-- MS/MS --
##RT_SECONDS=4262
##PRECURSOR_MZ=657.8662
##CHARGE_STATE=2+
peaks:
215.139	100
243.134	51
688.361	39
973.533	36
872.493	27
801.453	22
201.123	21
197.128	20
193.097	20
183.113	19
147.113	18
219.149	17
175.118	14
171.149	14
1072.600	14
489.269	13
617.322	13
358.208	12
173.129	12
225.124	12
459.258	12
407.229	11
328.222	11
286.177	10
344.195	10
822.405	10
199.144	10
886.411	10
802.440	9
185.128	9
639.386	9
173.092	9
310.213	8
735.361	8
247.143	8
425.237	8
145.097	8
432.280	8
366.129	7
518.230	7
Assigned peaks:
  147.113 y1 +K
  489.269 y4 +NVE
  617.322 y5 +Q
  688.361 y6 +A
  801.453 y7 +L
  872.493 y8 +A
  973.533 y9 +T
  1072.600 y10 +V
  243.134 b2 +EI
  225.124 b2-H2O
  425.237 b4-H2O
  215.139 a2
  145.097 internal TA-CO
  173.092 internal TA
  173.129 internal VT-CO
  183.113 internal VT-H2O
  185.128 internal AL
  201.123 internal VT
  286.177 internal TAL
Best hit: EIVTALAQNVEK
ID confidence: near certain, 99%
Share of listed intensity explained: 65%
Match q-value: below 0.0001
Taxon: Cupriavidus metallidurans

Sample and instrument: The sample derives from Cupriavidus metallidurans CH34. Recorded for this sample: medium: Tris-buffered mineral salt medium with sodium gluconate. Protein digestion was performed with trypsin. These are HCD spectra acquired on Orbitrap Exploris 480.